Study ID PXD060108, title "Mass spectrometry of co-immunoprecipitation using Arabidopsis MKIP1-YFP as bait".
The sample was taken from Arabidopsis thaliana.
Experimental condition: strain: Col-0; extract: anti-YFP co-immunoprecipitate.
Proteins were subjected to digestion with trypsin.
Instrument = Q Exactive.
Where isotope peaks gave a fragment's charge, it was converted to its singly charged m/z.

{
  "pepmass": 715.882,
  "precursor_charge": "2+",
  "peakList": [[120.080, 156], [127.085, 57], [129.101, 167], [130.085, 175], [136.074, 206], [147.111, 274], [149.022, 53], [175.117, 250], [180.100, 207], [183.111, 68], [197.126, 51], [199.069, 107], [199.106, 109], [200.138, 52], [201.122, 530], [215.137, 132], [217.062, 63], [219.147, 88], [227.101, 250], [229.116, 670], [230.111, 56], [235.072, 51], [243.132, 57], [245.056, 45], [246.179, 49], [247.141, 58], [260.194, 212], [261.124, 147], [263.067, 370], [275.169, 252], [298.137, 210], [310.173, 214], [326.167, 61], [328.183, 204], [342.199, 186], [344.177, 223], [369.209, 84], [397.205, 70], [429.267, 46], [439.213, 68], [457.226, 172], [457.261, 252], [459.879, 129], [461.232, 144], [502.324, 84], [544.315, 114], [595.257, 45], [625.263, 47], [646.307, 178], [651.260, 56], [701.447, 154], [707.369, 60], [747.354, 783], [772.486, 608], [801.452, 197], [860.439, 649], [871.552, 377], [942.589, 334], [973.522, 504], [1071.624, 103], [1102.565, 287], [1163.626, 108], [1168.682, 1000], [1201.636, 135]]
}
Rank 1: M[Oxidation]DPEAVATLQLVK (0.99)
Calculated mass: 1429.7487 Da
Backbone bonds with an ion: 8 of 12
Fragment matches: 1168.682 -> y11, 772.486 -> y7, 871.552 -> y8, 263.067 -> b2, 942.589 -> y9, 147.111 -> y1, 298.137 -> internal PEA, 130.085 -> y1-NH3, 129.101 -> y1-H2O, 701.447 -> y6, 199.069 -> b2-CH4SO, 1071.624 -> y10, 397.205 -> internal PEAV, 235.072 -> a2, 246.179 -> y2, 245.056 -> b2-H2O
Further peaks fit a co-eluting peptide: EVVELLTNAADGAK, charge 2, m/z 715.38; its peaks: 229.116 -> b2, 275.169 -> y3, 328.183 -> b3, 457.226 -> b4, 461.232 -> y5, 646.307 -> y7, 747.354 -> y8, 860.439 -> y9, 973.522 -> y10, 1102.565 -> y11, 1201.636 -> y12